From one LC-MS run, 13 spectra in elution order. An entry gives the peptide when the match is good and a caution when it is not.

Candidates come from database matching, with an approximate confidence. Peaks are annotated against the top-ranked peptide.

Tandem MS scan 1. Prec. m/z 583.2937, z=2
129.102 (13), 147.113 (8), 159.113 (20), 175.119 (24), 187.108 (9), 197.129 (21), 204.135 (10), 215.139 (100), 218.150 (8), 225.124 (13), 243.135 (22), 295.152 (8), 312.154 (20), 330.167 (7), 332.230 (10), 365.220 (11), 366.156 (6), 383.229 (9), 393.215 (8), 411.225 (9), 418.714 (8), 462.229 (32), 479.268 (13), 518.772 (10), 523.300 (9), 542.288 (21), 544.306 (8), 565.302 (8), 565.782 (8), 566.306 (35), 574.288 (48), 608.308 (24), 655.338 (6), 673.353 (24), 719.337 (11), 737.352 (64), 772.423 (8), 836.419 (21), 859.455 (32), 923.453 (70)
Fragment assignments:
m/z 147.11: y_1+ +K
m/z 204.14: y_2+ +G
m/z 332.23: y_3+ +K
m/z 479.27: y_4+ +M[Oxidation]
m/z 608.31: y_5+ +E
m/z 737.35: y_6+ +E
m/z 836.42: y_7+ +V
m/z 418.71: y_7++
m/z 923.45: y_8+ +S
m/z 462.23: y_8++
m/z 518.77: y_9++ +L
m/z 243.14: b_2+ +EL
m/z 330.17: b_3+ +S
m/z 129.10: y_1-H2O+
m/z 187.11: y_2-NH3+
m/z 544.31: y_5-CH4SO+
m/z 673.35: y_6-CH4SO+
m/z 719.34: y_6-H2O+
m/z 772.42: y_7-CH4SO+
m/z 859.46: y_8-CH4SO+
m/z 225.12: b_2-H2O+
m/z 312.15: b_3-H2O+
m/z 411.23: b_4-H2O+
m/z 215.14: a_2+
m/z 574.29: parent-H2O++
Best hit: ELSVEEM[Oxidation]KGK
Conf.: 0.99

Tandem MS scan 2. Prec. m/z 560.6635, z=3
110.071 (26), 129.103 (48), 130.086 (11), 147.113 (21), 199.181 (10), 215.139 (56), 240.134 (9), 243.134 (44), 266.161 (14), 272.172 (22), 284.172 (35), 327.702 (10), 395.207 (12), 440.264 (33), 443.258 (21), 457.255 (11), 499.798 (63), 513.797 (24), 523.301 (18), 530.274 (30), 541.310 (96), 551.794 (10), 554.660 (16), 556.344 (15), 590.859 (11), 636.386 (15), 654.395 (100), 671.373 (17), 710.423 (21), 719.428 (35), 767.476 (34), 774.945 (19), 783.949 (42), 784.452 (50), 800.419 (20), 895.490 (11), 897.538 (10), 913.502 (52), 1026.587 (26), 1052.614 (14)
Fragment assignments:
m/z 147.11: y_1+ +K
m/z 284.17: y_2+ +H
m/z 440.26: y_4+ +GV
m/z 541.31: y_5+ +T
m/z 654.40: y_6+ +I
m/z 327.70: y_6++
m/z 767.48: y_7+ +I
m/z 1052.61: y_10+ +DGL
m/z 590.86: y_11++ +K
m/z 719.43: y_13++ +EK
m/z 783.95: y_14++ +E
m/z 243.13: b_2+ +IE
m/z 800.42: b_7+
m/z 913.50: b_8+ +L
m/z 457.26: b_8++
m/z 1026.59: b_9+ +I
m/z 513.80: b_9++
m/z 129.10: y_1-H2O+
m/z 130.09: y_1-NH3+
m/z 266.16: y_2-H2O+
m/z 523.30: y_5-H2O+
m/z 636.39: y_6-H2O+
m/z 710.42: y_13-H2O++
m/z 774.95: y_14-H2O++
m/z 895.49: b_8-H2O+
m/z 215.14: a_2+
m/z 554.66: parent-H2O+++
m/z 395.21: int. TGVH
m/z 110.07: Imm-H
m/z 784.45: y_14++ iso1
Best hit: IEEKKDGLIITGVHK
Conf.: 0.99

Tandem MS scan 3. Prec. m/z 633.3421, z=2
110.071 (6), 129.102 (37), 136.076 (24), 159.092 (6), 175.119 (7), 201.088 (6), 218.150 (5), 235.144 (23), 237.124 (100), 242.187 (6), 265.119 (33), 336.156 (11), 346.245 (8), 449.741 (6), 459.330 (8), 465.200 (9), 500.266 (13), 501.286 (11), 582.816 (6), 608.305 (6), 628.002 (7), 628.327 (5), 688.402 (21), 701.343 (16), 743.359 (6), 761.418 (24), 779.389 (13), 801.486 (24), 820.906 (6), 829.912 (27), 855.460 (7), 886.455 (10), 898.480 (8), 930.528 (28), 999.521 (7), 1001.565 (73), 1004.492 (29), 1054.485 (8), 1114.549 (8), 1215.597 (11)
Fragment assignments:
m/z 218.15: y_2+ +AK
m/z 346.25: y_3+ +K
m/z 459.33: y_4+ +L
m/z 688.40: y_6+ +ND
m/z 801.49: y_7+ +I
m/z 930.53: y_8+ +E
m/z 1001.57: y_9+ +A
m/z 501.29: y_9++
m/z 582.82: y_10++ +Y
m/z 265.12: b_2+ +TY
m/z 336.16: b_3+ +A
m/z 465.20: b_4+ +E
m/z 129.10: y_1-H2O+
m/z 237.12: a_2+
m/z 201.09: int. AE
m/z 136.08: Imm-Y
Best hit: TYAEINDLKAK
Conf.: 0.99
Likely co-fragmented peptide: KLTGVWTDTHSEELKR [z=3] - y_1+ 175.12, b_2+ 242.19, y_6+ 761.42, y_7+ 898.48, y_8+ 999.52, y_9+ 1114.55, y_10+ 1215.60

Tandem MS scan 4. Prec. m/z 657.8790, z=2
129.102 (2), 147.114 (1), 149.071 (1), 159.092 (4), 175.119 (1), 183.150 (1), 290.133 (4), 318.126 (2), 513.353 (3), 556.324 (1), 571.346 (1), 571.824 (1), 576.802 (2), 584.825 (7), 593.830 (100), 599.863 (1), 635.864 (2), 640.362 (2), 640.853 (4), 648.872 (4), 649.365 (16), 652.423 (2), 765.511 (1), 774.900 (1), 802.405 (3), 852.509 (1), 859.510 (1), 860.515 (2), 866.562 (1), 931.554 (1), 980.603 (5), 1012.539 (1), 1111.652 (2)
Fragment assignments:
m/z 147.11: y_1+ +K
m/z 513.35: y_4+ +PLR
m/z 318.13: b_2+ +WM
m/z 802.41: b_6+
m/z 1012.54: b_8+ +PL
m/z 584.83: b_9++ +R
m/z 129.10: y_1-H2O+
m/z 652.42: y_5-NH3+
m/z 765.51: y_6-NH3+
m/z 866.56: y_7-NH3+
m/z 980.60: y_8-NH3+
m/z 1111.65: y_9-NH3+
m/z 556.32: y_9-NH3++
m/z 290.13: a_2+
m/z 648.87: parent-H2O++
m/z 649.37: parent-NH3++
m/z 159.09: Imm-W
Best hit: WMNTIRPLRK
Conf.: 0.90

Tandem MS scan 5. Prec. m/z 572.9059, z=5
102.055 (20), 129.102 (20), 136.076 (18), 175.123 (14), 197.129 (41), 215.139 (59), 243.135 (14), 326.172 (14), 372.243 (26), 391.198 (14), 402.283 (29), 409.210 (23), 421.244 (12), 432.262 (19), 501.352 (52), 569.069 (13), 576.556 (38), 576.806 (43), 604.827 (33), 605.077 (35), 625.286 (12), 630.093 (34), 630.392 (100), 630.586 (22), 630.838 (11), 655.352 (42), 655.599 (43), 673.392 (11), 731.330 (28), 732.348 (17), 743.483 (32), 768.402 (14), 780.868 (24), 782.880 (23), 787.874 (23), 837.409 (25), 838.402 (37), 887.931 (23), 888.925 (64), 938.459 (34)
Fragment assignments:
m/z 402.28: y_3+ +VKR
m/z 501.35: y_4+ +V
m/z 630.39: y_5+ +E
m/z 743.48: y_6+ +I
m/z 372.24: y_6++
m/z 768.40: y_20+++
m/z 243.14: b_2+ +EI
m/z 326.17: b_3-H2O+
m/z 102.06: a_1+
m/z 215.14: a_2+
m/z 136.08: Imm-Y
Best hit: EITTIYRNDGVAMRADPDVIEVVKR
Conf.: 0.90

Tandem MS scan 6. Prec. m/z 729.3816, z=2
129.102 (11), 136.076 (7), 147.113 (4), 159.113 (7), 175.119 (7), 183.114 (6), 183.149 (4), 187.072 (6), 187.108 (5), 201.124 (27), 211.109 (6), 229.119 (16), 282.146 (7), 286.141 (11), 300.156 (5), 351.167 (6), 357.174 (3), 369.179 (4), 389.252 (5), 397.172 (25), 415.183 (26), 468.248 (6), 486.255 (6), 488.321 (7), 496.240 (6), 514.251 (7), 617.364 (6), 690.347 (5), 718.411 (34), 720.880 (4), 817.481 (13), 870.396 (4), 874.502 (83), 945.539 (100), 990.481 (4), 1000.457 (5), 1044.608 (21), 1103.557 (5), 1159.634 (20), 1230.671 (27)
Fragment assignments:
m/z 147.11: y_1+ +K
m/z 990.48: y_9+
m/z 1103.56: y_10+ +L
m/z 129.10: y_1-H2O+
Best hit: GSPILNDATLDDVK
Conf.: 0.60

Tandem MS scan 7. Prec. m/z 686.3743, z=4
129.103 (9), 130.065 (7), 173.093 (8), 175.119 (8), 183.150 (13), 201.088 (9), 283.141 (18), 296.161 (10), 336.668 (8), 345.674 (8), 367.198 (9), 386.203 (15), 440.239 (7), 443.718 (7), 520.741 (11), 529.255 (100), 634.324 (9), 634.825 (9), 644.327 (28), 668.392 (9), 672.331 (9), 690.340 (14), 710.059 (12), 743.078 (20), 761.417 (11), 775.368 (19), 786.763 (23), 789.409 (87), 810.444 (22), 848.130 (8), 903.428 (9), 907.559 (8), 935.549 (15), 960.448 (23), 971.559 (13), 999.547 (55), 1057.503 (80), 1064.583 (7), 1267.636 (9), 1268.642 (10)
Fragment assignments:
m/z 175.12: y_1+ +R
m/z 668.39: y_6+
m/z 1064.58: y_18++
m/z 710.06: y_18+++
m/z 743.08: y_19+++ +V
m/z 786.76: y_20+++ +M
m/z 810.44: y_21+++ +A
m/z 848.13: y_22+++ +L
m/z 201.09: b_2+ +EA
m/z 296.16: b_3-H2O+
m/z 367.20: b_4-H2O+
m/z 173.09: a_2+
Best hit: EALAMVNEQLKEIGKEYKGTVHVR
Conf.: 0.90
Likely co-fragmented peptide: RVM[Oxidation]WTVPLPGQMGFHQR [z=3] - y_3+ 440.24, y_5+ 644.33, b_5+ 690.34, y_6+ 775.37, b_6+ 789.41, y_7+ 903.43, y_8+ 960.45, b_8+ 999.55, y_9+ 1057.50, y_11+ 1267.64

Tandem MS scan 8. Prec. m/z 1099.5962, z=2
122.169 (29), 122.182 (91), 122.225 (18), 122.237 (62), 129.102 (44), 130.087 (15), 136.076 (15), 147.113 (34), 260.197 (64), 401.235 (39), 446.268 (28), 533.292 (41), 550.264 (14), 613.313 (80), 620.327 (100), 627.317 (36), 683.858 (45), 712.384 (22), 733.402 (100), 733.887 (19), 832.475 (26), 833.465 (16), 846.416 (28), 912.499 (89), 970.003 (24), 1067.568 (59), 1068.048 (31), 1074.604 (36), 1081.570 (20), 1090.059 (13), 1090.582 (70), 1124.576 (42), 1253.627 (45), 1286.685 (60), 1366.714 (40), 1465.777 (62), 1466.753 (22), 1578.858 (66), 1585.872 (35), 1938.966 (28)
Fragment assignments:
m/z 147.11: y_1+ +K
m/z 260.20: y_2+ +I
m/z 446.27: y_4+ +GE
m/z 533.29: y_5+ +S
m/z 620.33: y_6+ +S
m/z 733.40: y_7+ +I
m/z 832.48: y_8+ +V
m/z 1074.60: y_10+ +EI
m/z 1286.69: y_12+ +PD
m/z 1585.87: y_15+ +VSL
m/z 401.24: b_3+ +IMR
m/z 613.31: b_5+ +PD
m/z 712.38: b_6+ +V
m/z 912.50: b_8+ +SL
m/z 1124.58: b_10+ +PD
m/z 1253.63: b_11+ +E
m/z 627.32: b_11++
m/z 1366.71: b_12+ +I
m/z 683.86: b_12++
m/z 1465.78: b_13+ +V
m/z 1578.86: b_14+ +I
m/z 1938.97: b_18+
m/z 970.00: b_18++
m/z 129.10: y_1-H2O+
m/z 130.09: y_1-NH3+
m/z 1090.58: parent-H2O++
Best hit: IMRPDVSLPDEIVISSGEIK
Conf.: 0.99

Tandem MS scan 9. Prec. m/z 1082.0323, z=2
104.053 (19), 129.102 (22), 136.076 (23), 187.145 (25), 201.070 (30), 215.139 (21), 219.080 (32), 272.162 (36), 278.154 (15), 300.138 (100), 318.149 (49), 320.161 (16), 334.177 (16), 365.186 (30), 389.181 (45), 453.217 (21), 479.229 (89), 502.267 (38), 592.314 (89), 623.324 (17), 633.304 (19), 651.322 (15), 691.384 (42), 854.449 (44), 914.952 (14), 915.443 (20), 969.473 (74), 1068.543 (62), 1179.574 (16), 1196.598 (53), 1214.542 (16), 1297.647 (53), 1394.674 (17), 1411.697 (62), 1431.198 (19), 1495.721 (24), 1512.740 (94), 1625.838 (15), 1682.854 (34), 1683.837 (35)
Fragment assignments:
m/z 278.15: y_2+ +MK
m/z 365.19: y_3+ +S
m/z 479.23: y_4+ +N
m/z 592.31: y_5+ +I
m/z 691.38: y_6+ +V
m/z 854.45: y_7+ +Y
m/z 969.47: y_8+ +D
m/z 1068.54: y_9+ +V
m/z 1196.60: y_10+ +Q
m/z 1297.65: y_11+ +T
m/z 1411.70: y_12+ +N
m/z 1512.74: y_13+ +T
m/z 1625.84: y_14+ +L
m/z 1682.85: y_15+ +G
m/z 219.08: b_2+ +MS
m/z 318.15: b_3+ +V
m/z 651.32: b_6+ +YGL
m/z 129.10: y_1-H2O+
m/z 1179.57: y_10-NH3+
m/z 1394.67: y_12-NH3+
m/z 1495.72: y_13-NH3+
m/z 914.95: y_16-NH3++
m/z 201.07: b_2-H2O+
m/z 300.14: b_3-H2O+
m/z 633.30: b_6-H2O+
m/z 623.32: a_6+
m/z 187.15: int. LT-CO
m/z 215.14: int. LT
m/z 272.16: int. GLT
m/z 320.16: int. VYG
m/z 334.18: int. YGL
m/z 104.05: Imm-M
m/z 136.08: Imm-Y
Best hit: MSVYGLTNTQVDYVINSMK
Conf.: 0.99

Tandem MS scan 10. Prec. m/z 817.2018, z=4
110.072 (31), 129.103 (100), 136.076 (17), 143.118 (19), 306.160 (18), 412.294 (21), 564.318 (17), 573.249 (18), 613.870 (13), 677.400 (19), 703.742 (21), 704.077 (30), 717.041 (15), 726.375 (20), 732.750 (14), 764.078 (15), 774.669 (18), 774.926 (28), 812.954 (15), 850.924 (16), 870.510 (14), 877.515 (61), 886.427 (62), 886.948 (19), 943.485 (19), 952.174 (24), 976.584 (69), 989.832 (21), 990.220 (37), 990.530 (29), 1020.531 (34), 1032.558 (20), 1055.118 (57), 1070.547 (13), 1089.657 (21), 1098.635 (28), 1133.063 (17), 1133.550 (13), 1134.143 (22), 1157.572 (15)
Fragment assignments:
m/z 564.32: y_4+
m/z 677.40: y_5+ +L
m/z 877.52: y_7+ +SL
m/z 976.58: y_8+ +V
m/z 1089.66: y_9+ +L
m/z 613.87: y_10++ +H
m/z 870.51: y_15++
m/z 1055.12: y_19++
m/z 703.74: y_19+++
m/z 1098.64: y_20++ +S
m/z 732.75: y_20+++
m/z 1134.14: y_21++ +A
m/z 952.17: y_26+++
m/z 1032.56: y_28+++ +KI
m/z 774.67: y_28++++
m/z 412.29: b_4+
m/z 886.43: b_8+
m/z 1070.55: b_10+ +IA
m/z 1157.57: b_11+ +S
m/z 1020.53: b_20++
m/z 726.38: b_21+++ +H
m/z 764.08: b_22+++ +L
m/z 143.12: a_2+
m/z 812.95: parent-NH3++++
m/z 110.07: Imm-H
m/z 704.08: y_19+++ iso1
m/z 774.93: y_28++++ iso1
Best hit: GIKIEDDDIASPSGKLTIADHLVSLLFIER
Conf.: 0.90

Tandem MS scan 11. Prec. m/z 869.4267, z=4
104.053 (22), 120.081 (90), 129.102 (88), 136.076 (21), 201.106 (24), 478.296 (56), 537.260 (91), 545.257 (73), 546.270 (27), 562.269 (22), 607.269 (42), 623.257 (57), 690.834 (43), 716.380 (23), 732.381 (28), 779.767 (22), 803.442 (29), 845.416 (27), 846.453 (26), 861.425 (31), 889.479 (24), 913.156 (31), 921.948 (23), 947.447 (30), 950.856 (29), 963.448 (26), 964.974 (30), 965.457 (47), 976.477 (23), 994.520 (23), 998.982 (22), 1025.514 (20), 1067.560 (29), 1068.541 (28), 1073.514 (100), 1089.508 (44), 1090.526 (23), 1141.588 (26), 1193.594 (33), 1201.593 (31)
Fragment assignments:
m/z 546.27: y_6+
m/z 716.38: y_8+ +GL
m/z 845.42: y_9+ +E
m/z 976.48: y_10+ +M
m/z 1073.51: y_11+ +P
m/z 537.26: y_11++
m/z 607.27: b_5+
m/z 947.45: b_8+ +PKD
m/z 1201.59: b_21++
m/z 129.10: y_1-H2O+
m/z 1025.51: y_20-H2O++
m/z 1090.53: y_21-NH3++
m/z 104.05: Imm-M
m/z 120.08: Imm-F
Best hit: MFGRDPKDPFSEIFKVFGM[Oxidation]GVPMEGLGGPMGK
Conf.: 0.35
Competing matches: M[Oxidation]FGRDPKDPFSEIFKVFGMGVPMEGLGGPMGK - 0.10; MFGRDPKDPFSEIFKVFGMGVPM[Oxidation]EGLGGPMGK - 0.10

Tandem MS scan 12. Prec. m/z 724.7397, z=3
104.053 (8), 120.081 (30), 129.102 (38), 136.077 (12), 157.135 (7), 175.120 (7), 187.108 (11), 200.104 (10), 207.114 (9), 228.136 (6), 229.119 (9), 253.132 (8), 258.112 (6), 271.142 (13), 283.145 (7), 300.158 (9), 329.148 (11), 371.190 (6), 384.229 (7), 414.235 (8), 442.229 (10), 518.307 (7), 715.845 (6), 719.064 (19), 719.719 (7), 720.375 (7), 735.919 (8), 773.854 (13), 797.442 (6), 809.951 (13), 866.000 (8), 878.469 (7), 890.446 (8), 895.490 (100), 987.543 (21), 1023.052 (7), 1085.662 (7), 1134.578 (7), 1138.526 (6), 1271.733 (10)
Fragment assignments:
m/z 175.12: y_1+ +R
m/z 1085.66: y_10+
m/z 1271.73: y_12+ +GE
m/z 735.92: y_15++ +GAA
m/z 866.00: y_17++ +LF
m/z 258.11: b_3+ +AAD
m/z 329.15: b_4+ +A
m/z 442.23: b_5+ +I
m/z 414.24: a_5+
m/z 719.06: parent-NH3+++
m/z 200.10: int. GAA
m/z 300.16: int. DAI
m/z 120.08: Imm-F
Best hit: AADAILFGAAGETAADVIVKLR
Conf.: 0.90

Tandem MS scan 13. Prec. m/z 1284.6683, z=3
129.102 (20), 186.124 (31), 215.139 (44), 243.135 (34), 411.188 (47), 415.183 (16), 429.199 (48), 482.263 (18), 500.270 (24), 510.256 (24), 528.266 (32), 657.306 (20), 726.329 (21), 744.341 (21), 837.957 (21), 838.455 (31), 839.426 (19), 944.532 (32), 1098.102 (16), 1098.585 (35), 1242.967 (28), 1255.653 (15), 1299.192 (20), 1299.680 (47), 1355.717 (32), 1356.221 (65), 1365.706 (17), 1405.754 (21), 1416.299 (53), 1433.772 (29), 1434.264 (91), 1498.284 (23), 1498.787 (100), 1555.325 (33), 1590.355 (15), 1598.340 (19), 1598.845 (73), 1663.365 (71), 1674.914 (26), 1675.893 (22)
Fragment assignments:
m/z 1365.71: y_11+
m/z 1674.91: y_14+ +PIV
m/z 837.96: y_14++
m/z 1098.10: y_19++
m/z 1299.19: y_23++
m/z 1355.72: y_24++ +I
m/z 1433.77: y_26++ +GV
m/z 1498.28: y_27++ +E
m/z 1598.34: y_29++ +SI
m/z 243.14: b_2+ +EL
m/z 429.20: b_4+ +AD
m/z 528.27: b_5+ +V
m/z 657.31: b_6+ +E
m/z 744.34: b_7+ +S
m/z 1255.65: b_12+
m/z 129.10: y_1-H2O+
m/z 411.19: b_4-H2O+
m/z 510.26: b_5-H2O+
m/z 726.33: b_7-H2O+
m/z 839.43: b_8-H2O+
m/z 215.14: a_2+
m/z 500.27: a_5+
m/z 415.18: int. ADVE
m/z 838.46: y_14++ iso1
m/z 1356.22: y_24++ iso1
m/z 1434.26: y_26++ iso1
Best hit: ELADVESIEGVISSLDGTKYAPIVTENLEEFEKVK
Conf.: 0.90

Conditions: Species in the dataset: Nitratidesulfovibrio vulgaris str. Hildenborough and Methanococcus maripaludis S2. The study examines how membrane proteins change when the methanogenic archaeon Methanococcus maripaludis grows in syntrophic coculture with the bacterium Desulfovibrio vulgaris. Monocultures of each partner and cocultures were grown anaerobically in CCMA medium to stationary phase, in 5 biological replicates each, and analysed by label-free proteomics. Experimental condition: treatment: monoculture; material: whole cells; medium: CCMA medium, anaerobic, 37 °C; time: stationary phase. Proteolytic enzyme: trypsin. MS2 spectra: HCD, acquired on Orbitrap Exploris 480.